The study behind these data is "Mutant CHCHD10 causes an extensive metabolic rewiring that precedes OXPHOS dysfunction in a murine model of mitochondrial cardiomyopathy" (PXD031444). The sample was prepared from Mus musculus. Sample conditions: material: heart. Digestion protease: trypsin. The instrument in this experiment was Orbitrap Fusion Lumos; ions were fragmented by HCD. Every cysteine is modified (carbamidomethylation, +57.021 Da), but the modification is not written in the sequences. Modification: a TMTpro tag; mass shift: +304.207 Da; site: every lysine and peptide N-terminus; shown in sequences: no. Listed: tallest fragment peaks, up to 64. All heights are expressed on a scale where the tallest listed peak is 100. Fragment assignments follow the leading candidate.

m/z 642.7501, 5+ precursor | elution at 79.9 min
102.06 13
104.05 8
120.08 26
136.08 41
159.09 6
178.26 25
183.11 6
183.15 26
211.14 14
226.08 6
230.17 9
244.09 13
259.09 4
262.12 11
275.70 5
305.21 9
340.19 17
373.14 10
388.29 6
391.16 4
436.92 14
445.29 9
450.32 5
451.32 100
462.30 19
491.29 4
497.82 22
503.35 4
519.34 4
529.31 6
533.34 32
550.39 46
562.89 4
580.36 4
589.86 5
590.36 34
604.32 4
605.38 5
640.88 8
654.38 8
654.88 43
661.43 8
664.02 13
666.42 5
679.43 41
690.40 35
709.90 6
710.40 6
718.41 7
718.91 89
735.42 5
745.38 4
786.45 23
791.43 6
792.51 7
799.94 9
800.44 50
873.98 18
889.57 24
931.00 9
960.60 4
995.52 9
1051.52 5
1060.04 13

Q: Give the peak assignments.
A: E immonium (102.06), M immonium (104.05), F immonium (120.08), Y immonium (136.08), W immonium (159.09), internal PI-CO (183.15), internal PI (211.14), internal NE-H2O (226.08), internal NE (244.09), internal EE (259.09), internal FN (262.12), y2^2+ (275.70), cleaved tag (305.21), internal PIE (340.19), internal NEE (373.14), internal FNE (391.16), y5^2+ (445.29), y1 (451.32), b2^2+ (462.30), b1 (491.29), b3^2+ (497.82), b4^2+ (533.34), y2 (550.39), b5^2+ (590.36), b6^2+ (654.88), y3-H2O (661.43), y3 (679.43), b7^2+ (690.40), b8-H2O^2+ (709.90), b8-NH3^2+ (710.40), b8^2+ (718.91), b9-H2O^2+ (791.43), y4 (792.51), b9^2+ (800.44), b10^2+ (873.98), y5 (889.57), b11^2+ (931.00), y6 (960.60), b12^2+ (995.52), b13-NH3^2+ (1051.52), b13^2+ (1060.04)

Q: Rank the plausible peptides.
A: WKAANEAGYFNEEMAPIEVK
Probability: 99%

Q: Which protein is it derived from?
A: 3-ketoacyl-CoA thiolase, mitochondrial (Acaa2, Q8BWT1), residues 190 to 209.

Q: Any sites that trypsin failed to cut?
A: Yes, 1; the enzyme did not cut after K2.